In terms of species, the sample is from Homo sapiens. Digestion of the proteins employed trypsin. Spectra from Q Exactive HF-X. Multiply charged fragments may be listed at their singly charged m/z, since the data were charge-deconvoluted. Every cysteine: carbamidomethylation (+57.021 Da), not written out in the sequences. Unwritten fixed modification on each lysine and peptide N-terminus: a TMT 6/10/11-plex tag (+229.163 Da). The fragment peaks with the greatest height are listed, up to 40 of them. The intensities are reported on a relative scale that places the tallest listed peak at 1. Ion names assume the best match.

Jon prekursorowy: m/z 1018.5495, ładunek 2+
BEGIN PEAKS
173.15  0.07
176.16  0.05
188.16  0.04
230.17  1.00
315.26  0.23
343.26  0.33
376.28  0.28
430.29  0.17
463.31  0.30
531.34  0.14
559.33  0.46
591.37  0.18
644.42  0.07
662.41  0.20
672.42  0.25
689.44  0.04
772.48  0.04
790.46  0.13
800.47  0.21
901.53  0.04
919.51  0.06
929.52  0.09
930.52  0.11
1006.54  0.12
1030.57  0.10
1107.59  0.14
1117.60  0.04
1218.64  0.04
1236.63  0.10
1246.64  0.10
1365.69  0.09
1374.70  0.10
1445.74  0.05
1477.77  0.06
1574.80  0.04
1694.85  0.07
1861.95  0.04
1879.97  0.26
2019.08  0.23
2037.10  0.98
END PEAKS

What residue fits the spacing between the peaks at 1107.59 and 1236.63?
The step is 129.04; glutamate (E) has residue mass 129.04 and matches it.

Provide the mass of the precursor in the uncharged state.
The neutral mass is 2035.084 Da, from (m/z − 1.00728) × 2.

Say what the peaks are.
376.28 [y1+ +K] | 463.31 [y2+ +S] | 591.37 [y3+ +Q] | 662.41 [y4+ +A] | 790.46 [y5+ +Q] | 919.51 [y6+ +E] | 1006.54 [y7+ +S] | 1107.59 [y8+ +T] | 1236.63 [y9+ +E] | 1477.77 [y11+ +LQ] | 343.26 [b1+ +L] | 430.29 [b2+ +S] | 559.33 [b3+ +E] | 672.42 [b4+ +L] | 800.47 [b5+ +Q] | 929.52 [b6+ +E] | 1030.57 [b7+ +T] | 1117.60 [b8+ +S] | 1246.64 [b9+ +E] | 1374.70 [b10+ +Q] | 1445.74 [b11+ +A] | 315.26 [a1+] | 531.34 [a3+] | 644.42 [a4+] | 772.48 [a5+] | 901.53 [a6+] | 230.17 [tag ion]

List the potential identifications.
LSELQETSEQAQSK (confidence 0.99)

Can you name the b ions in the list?
b1, b2, b3, b4, b5, b6, b7, b8, b9, b10 and b11.

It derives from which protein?
FK506-binding protein 15 (FKBP15, Q5T1M5), residues 694 to 707.

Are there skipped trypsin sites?
Missed cleavages: none.

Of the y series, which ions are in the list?
y1, y2, y3, y4, y5, y6, y7, y8, y9 and y11.